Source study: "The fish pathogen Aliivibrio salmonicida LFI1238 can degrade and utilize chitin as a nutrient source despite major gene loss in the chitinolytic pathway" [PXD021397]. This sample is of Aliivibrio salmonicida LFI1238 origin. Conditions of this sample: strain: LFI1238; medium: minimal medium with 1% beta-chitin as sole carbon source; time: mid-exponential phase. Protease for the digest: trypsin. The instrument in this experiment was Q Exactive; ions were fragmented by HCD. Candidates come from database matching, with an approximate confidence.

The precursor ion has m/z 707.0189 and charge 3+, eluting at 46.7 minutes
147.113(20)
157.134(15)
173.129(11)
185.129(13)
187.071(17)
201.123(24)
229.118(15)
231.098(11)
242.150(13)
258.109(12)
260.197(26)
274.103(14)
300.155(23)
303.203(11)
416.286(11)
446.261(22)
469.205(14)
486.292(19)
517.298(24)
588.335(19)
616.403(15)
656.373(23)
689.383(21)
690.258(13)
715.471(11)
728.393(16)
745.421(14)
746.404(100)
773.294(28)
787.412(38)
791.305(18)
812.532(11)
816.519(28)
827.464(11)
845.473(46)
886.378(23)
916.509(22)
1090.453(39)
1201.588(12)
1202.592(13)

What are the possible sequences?
SGETEDATIADLAVGTAAGQ(+0.98)IK
Assignment confidence: very high

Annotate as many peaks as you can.
746.404 (y8); 845.473 (y9); 1090.453 (b11); 773.294 (b8-H2O); 260.197 (y2); 201.123 (DL-CO internal); 517.298 (y5); 886.378 (b9-H2O); 300.155 (IAD internal); 916.509 (y10); 446.261 (y4); 689.383 (y7); 147.113 (y1); 588.335 (y6); 791.305 (b8); 187.071 (GE internal); 728.393 (y8-H2O); 157.134 (IA-CO internal); 229.118 (DL internal); 274.103 (b3); 690.258 (b7); 185.129 (IA internal); 258.109 (AGQ(+0.98) internal); 827.464 (y9-H2O); 231.098 (ET internal)